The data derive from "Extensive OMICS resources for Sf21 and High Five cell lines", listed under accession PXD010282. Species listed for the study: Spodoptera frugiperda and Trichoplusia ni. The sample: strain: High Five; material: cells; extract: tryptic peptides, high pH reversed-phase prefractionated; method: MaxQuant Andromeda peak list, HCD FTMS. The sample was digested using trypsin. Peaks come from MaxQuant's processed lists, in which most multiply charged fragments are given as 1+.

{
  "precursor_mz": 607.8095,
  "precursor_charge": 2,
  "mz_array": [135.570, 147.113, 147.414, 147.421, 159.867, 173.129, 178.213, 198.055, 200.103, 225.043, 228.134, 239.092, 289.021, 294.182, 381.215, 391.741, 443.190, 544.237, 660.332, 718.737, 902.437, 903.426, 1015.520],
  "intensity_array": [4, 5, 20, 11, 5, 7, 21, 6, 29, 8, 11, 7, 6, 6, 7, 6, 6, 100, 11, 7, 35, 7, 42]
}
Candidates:
- AQLNQEELNR [90%]
Modifications: none
Calculated mass: 1213.6051 Da
Explained intensity: 32%
Bond coverage: 3 of 9
Protein match: Thyroid receptor-interacting protein 11-like isoform X1 (LOC113505488, A0A7E5WV30)
Organism: Trichoplusia ni
Explained peaks: b2 200.103 | y5 660.332 | y7 902.437 | y8 1015.520